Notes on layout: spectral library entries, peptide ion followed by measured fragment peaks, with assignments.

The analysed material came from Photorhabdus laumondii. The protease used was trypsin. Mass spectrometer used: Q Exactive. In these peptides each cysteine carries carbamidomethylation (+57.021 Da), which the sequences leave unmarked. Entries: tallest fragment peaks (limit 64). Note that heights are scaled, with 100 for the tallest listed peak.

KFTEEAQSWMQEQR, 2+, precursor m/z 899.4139
129.103 100
175.119 41 y1
185.129 8
231.096 7 internal TE
231.149 12
249.122 6 internal FT
258.161 8 b2-H2O
259.142 6 b2-NH3
276.171 32 b2
303.178 35 y2
315.165 12
360.140 10 internal TEE
372.225 82
377.219 13 b3
396.221 5
428.251 22
431.179 8 internal TEEA
432.218 21 y3
451.264 6
485.248 6
488.251 10 b4-H2O
506.265 13 b4
510.293 5
527.325 8
528.321 12
560.281 30 y4
607.305 5 a5
617.291 9 b5-H2O
635.304 22 b5
661.353 6
678.345 8 a6
688.331 8 b6-H2O
691.319 38 y5
706.341 19 b6
707.331 5
723.359 5
816.381 7
834.397 24 b7
855.436 10
877.399 44 y6
881.424 9
881.896 8
882.409 11
890.412 46 precursor-H2O++
890.908 72 precursor-NH3++
905.415 5
921.437 12 b8
964.431 83 y7
1075.460 9 y8-NH3
1092.491 61 y8
1107.505 9 b9
1163.527 81 y9
1171.456 12
1172.443 6
1238.544 9 b10
1284.537 8
1292.571 54 y10
1421.617 33 y11
1495.664 9 b12
1496.633 7
1505.634 7 y12-NH3
1522.660 91 y12
1652.695 6 y13-NH3
1669.734 45 y13
P(correct): 99%

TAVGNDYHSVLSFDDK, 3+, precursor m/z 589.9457
127.087 2
129.103 15 y1-H2O
130.087 11 y1-NH3
136.076 5 imm. Y
143.118 8 internal AV-CO
145.097 100 a2
147.113 15 y1
157.098 4 internal VG
171.113 3 internal AV
172.072 2 internal GN
173.092 68 b2
175.107 4
202.082 4 internal ND-CO
203.103 3
226.119 3
227.139 3
230.077 2 internal ND
244.129 3 y2-H2O
262.140 36 y2
272.161 3 b3
287.099 8 internal GND
301.130 4 internal YH
377.167 10 y3
386.167 5 internal VGND
521.238 3
524.250 11
524.761 3
559.225 4
587.221 7
605.792 7 y10++
611.268 17 y5
658.295 3
663.305 5 y11++
674.252 4
686.287 6
720.327 6 y12++
724.352 14 y6
739.829 6 y13-H2O++
740.329 7 y13-NH3++
745.322 2
748.837 47 y13++
753.352 3
755.310 5
756.301 2
772.389 5
773.321 8
789.366 6 y14-H2O++
798.371 41 y14++
823.418 9 y7
833.889 5 y15++
840.414 3
854.382 4
866.442 2
872.393 5
886.409 4
891.425 4
894.423 2
910.452 25 y8
937.458 2
985.473 5
1047.510 16 y9
1210.574 4 y10
1235.538 4
1334.602 4
P(correct): 99%

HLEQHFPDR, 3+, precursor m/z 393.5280
83.061 2
84.045 5 imm. E-H2O
84.081 3
86.097 10 imm. L/I
99.092 2
101.072 3 imm. Q
102.056 3 imm. E
110.072 100 imm. H
112.087 1 imm. R-NH3
116.071 1
120.081 43 imm. F
129.103 5
136.076 1
138.066 2
143.118 1
147.113 2
158.093 2 y1-NH3
175.119 32 y1
178.134 1
194.104 3 y3++
213.087 2 internal PD
215.139 1 internal LE-CO
221.104 2
223.156 8 a2
230.115 1
230.167 1
243.135 1 internal LE
249.098 2
251.151 14 b2
257.140 1 internal HF-CO
267.637 2 y4++
273.118 2 y2-NH3
285.134 1 internal HF
290.146 3 y2
300.648 5
309.162 27
314.646 2 b5-NH3++
323.159 15 b5++
336.167 5 y5++
362.182 6 b3-H2O
368.868 3
370.172 4 y3-NH3
371.187 1 internal LEQ
380.193 4 b3
382.696 5
387.199 54 y3
391.191 3 y6-H2O++
391.686 2 y6-NH3++
395.169 2 internal EQH
396.693 2 b6++
397.225 2
455.712 1 y7-H2O++
456.214 1 y7-H2O++ M+1
480.258 4 a4
490.241 1 b4-H2O
508.252 20 b4
517.240 2 y4-NH3
521.260 2 y8++
534.268 20 y4
536.248 2
617.315 5 a5
628.285 1 b5-NH3
645.310 10 b5
671.323 3 y5
P(correct): 99%